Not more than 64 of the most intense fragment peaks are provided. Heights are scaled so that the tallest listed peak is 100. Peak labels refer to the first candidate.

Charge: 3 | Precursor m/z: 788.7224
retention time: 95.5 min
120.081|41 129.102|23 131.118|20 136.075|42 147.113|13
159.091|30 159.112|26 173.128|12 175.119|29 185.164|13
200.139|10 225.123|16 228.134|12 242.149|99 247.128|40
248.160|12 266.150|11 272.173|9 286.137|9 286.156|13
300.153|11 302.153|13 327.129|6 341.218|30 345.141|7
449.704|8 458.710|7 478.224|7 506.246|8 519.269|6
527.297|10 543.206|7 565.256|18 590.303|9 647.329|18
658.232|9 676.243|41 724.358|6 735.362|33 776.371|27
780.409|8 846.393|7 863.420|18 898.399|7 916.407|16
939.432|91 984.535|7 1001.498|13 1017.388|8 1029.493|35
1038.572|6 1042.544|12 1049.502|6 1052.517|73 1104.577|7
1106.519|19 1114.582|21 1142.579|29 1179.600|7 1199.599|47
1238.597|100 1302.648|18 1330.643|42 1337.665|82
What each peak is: {"175.119": "y1 +R", "478.224": "y4 +SSE", "565.256": "y5 +S", "735.362": "y7 +GL", "863.420": "y8 +Q", "1049.502": "y9 +W", "1106.519": "y10 +G", "846.393": "y8-NH3", "939.432": "y19-NH3^2", "266.150": "b3-H2O", "159.112": "a2", "120.081": "immonium F", "159.091": "immonium W"}
Assignment: SVPSVFAAAAAGTQGWQGLSSSER
Confidence in the match: 90%
Formula: C102H158N30O35
Precursor mass error: -2.2 ppm
Intensity explained: 23%
Bonds covered: 7 of 23
Protein match: Angiomotin-like protein 2 (AMOTL2, Q9Y2J4)
Position in protein: 667-690
Taxon: Homo sapiens
Stretches of unproven order: S1-Q14, G18-L19, S21-E23

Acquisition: Species listed for the study: Homo sapiens and Mus musculus. Enzyme used for proteolysis: trypsin. Data were collected on Orbitrap Exploris 480.